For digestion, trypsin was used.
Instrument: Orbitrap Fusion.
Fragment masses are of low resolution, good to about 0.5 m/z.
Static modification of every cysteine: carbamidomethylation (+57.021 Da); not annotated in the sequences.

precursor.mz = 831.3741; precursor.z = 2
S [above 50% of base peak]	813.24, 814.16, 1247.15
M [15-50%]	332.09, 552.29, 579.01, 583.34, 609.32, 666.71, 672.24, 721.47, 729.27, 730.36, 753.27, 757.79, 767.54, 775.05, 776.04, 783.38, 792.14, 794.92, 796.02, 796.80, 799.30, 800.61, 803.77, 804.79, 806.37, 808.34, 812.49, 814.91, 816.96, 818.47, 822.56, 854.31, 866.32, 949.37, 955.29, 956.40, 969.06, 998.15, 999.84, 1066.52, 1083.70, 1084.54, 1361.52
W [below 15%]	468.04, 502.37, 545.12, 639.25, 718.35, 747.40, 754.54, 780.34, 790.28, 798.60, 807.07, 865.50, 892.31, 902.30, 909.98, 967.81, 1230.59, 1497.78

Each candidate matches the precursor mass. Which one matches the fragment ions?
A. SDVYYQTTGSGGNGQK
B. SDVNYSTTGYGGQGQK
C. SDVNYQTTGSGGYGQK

Pick C, SDVNYQTTGSGGYGQK.

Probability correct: 99%
Interpreted peaks: y3 at 332.09 | y5 at 552.29 | b5 at 579.01 | y6 at 609.32 | y14^2+ at 730.36 | y8 at 753.27 | a7 at 780.34 | b7-18 at 790.28 | b7 at 808.34 | precursor-18^2+ at 822.56 | y9 at 854.31 | b8-17 at 892.31 | b9-17 at 949.37 | y10 at 955.29 | y10 isotope at 956.40